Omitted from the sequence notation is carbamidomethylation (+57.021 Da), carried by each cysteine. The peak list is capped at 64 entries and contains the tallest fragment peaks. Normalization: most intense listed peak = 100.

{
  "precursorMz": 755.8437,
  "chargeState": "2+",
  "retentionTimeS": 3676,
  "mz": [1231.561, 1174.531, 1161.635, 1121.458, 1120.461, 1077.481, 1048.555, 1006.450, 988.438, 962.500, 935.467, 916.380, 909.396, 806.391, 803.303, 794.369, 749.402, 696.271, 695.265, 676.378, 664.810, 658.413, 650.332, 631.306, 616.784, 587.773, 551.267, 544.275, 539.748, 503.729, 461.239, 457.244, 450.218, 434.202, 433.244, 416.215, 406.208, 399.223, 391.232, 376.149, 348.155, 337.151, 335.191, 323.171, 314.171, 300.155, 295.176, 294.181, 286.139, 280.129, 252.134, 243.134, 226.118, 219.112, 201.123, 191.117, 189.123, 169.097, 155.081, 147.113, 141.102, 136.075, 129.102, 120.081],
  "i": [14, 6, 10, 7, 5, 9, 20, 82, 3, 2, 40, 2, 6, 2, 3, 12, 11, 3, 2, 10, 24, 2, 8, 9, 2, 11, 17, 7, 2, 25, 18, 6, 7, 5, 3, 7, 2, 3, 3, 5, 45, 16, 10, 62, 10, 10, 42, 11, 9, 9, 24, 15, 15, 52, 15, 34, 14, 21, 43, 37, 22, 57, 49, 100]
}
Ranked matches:
- [-17.0265]-QAPGPAPDYSSYFK | 99%
Modifications: cyclisation to pyroglutamate on the N-terminus | Formula: C71H95N15O22 | Bond coverage: 12 of 13 | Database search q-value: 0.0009 | Stretches of unproven order: Q1-A2
Assigned peaks: imm(F) at 120.081 | y1-H2O at 129.102 | imm(Y) at 136.075 | int. AP-CO at 141.102 | y1 at 147.113 | a2 at 155.081 | int. AP at 169.097 | int. APG at 226.118 | a3 at 252.134 | b3 at 280.129 | y2 at 294.181 | int. APGP at 323.171 | b4 at 337.151 | int. PDY at 376.149 | a5 at 406.208 | b5 at 434.202 | y3 at 457.244 | y8^2 at 503.729 | y4 at 544.275 | y10^2 at 587.773 | y5 at 631.306 | y12^2 at 664.810 | y6 at 794.369 | y7 at 909.396 | y8-H2O at 988.438 | y8 at 1006.450 | y9 at 1077.481 | y10 at 1174.531 | y11 at 1231.561

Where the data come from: Cleaved with trypsin. Run on Q Exactive HF.